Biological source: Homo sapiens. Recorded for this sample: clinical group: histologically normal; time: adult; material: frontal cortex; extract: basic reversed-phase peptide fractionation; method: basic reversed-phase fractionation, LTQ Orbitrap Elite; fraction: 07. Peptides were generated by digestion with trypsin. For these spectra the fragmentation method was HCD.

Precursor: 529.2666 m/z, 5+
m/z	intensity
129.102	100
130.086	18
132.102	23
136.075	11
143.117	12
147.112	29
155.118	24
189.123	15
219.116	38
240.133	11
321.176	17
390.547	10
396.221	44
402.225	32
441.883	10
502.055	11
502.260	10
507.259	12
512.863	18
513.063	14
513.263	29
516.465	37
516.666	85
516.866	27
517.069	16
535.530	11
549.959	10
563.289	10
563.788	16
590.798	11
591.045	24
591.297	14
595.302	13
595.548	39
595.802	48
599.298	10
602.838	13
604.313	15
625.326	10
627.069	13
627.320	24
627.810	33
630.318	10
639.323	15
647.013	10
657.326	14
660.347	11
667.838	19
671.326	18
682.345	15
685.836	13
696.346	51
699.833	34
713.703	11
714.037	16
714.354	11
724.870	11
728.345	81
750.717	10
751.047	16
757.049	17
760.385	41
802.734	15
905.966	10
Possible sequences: {"M[Oxidation]VQEAEKYKAEDEKQRDKVSSK": 0.90}
PTMs: oxidation on M1; Theoretical neutral mass: 2641.3017 Da; Mass error: -1.9 ppm; Explained intensity: 41%; Bonds covered: 10 of 21; Protein: Heat shock cognate 71 kDa protein (HSPA8, P11142); Location: 518-539; Order not shown by the fragments: M1-E4, A5-E6, E13-V19
Assignments:
129.10,y1-H2O
130.09,y1-NH3
136.08,imm Y
147.11,y1
219.12,a2
321.18,y3
402.23,y10+++
441.88,b11+++
507.26,y13+++
516.47,precursor-CH4SO^5
516.67,precursor-CH4SO^5 M+1
516.87,precursor-CH4SO^5 M+2
517.07,precursor-CH4SO^5 M+3
549.96,y14+++
602.84,y10++
604.31,y15+++
647.01,y16+++
660.35,y11++
713.70,y18+++
714.04,y18+++ M+1
724.87,y12++
760.39,y13++
905.97,y15++